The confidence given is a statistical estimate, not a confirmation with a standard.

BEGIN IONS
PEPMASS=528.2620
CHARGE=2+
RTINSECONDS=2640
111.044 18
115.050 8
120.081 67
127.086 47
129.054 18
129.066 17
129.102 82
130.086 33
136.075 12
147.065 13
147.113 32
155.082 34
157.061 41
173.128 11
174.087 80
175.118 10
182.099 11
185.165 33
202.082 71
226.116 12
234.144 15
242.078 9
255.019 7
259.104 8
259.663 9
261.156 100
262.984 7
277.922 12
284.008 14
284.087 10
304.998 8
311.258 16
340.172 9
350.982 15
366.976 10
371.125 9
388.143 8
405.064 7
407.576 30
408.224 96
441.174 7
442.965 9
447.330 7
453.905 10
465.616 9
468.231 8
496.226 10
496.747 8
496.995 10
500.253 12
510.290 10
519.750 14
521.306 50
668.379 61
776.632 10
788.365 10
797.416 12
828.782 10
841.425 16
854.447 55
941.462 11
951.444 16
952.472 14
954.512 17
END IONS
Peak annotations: y1+ = 147.113, y2+ = 261.156, y3+ = 408.224, y4+ = 521.306, y5+ = 668.379, y6+ = 797.416, y7+ = 854.447, y8+ = 941.462, b2+ = 202.082, b3+ = 259.104, b4+ = 388.143, y1-H2O+ = 129.102, y1-NH3+ = 130.086, b3-NH3+ = 242.078, b4-NH3+ = 371.125, a2+ = 174.087, parent-NH3++ = 519.750, immonium F = 120.081
Proposed peptide: NSGEFLFNK [0.99]
Modifications: none
Chemical formula: C48H70N12O15
Precursor error: +1.0 ppm
Share of listed intensity explained: 55%
Bonds covered: 8 of 8
Source protein: Mitogen-activated protein kinase 6 (MAPK6, Q16659)
Protein positions: 664-672
Protein's organism: Homo sapiens
Stretches of unproven order: none

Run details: The sample comes from Homo sapiens. The fragmentation method was HCD.